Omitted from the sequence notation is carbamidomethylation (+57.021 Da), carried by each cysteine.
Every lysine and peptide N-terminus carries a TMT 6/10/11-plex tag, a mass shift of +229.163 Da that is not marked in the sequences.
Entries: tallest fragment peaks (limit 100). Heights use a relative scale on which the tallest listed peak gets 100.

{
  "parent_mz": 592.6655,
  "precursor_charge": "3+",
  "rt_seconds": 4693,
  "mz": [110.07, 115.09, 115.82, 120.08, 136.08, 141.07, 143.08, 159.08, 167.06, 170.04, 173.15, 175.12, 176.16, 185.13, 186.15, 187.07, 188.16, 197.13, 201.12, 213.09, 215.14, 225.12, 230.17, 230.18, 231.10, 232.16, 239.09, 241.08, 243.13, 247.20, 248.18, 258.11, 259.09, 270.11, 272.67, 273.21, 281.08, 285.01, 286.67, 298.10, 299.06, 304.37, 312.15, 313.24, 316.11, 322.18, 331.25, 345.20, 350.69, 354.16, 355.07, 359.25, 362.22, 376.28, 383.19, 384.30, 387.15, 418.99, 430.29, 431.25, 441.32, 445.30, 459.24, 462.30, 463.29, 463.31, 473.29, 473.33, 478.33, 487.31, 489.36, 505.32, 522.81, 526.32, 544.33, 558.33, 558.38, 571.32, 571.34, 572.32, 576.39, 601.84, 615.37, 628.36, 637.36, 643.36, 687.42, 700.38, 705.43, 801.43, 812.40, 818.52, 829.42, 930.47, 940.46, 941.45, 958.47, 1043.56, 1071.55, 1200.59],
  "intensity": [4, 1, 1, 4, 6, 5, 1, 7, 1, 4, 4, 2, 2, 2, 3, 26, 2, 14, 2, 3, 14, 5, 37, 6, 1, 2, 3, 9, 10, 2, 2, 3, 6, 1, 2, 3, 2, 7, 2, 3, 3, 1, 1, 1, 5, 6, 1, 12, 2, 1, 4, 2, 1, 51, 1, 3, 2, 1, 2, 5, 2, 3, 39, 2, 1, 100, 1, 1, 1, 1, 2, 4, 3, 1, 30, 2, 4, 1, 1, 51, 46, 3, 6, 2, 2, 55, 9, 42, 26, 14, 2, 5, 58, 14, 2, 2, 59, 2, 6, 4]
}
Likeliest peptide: DNIAGEELELSK, probability 99%
Modifications: only the fixed ones
Monoisotopic mass: 1774.9718 Da
Error: +1.6 ppm
Source protein: Protein cordon-bleu (COBL, O75128)
Residues: 200-211
Protein's organism: Homo sapiens
Fragment matches:
- y1+, 376.28
- y2+, 463.31
- y2++, 232.16
- y3+, 576.39
- y4+, 705.43
- y5+, 818.52
- b1+, 345.20
- b2+, 459.24
- b3+, 572.32
- b4+, 643.36
- b5+, 700.38
- b6+, 829.42
- b7+, 958.47
- b8+, 1071.55
- b9+, 1200.59
- y1-NH3+, 359.25
- y2-H2O+, 445.30
- y3-H2O+, 558.38
- y4-H2O+, 687.42
- b6-NH3+, 812.40
- b7-H2O+, 940.46
- b7-NH3+, 941.45
- a2+, 431.25
- a3+, 544.33
- a4+, 615.37
- a6+, 801.43
- a7+, 930.47
- a8+, 1043.56
- int. GE-CO, 159.08
- int. IA, 185.13
- int. GE, 187.07
- int. LS, 201.12
- int. EL-CO, 215.14
- int. EL-H2O, 225.12
- int. EE-CO, 231.10
- int. EE-H2O, 241.08
- int. EL, 243.13
- int. AGE, 258.11
- int. EE, 259.09
- int. GEE-H2O, 298.10
- int. GEE, 316.11
- int. AGEE, 387.15
- tag ion, 230.17

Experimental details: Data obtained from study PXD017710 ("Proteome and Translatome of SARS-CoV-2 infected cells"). Sampled organism(s): Homo sapiens. Experimental condition: run type: fraction series; material: cells; fraction: 2. Protein cleavage by trypsin. MS2 spectra: HCD, acquired on Q Exactive HF.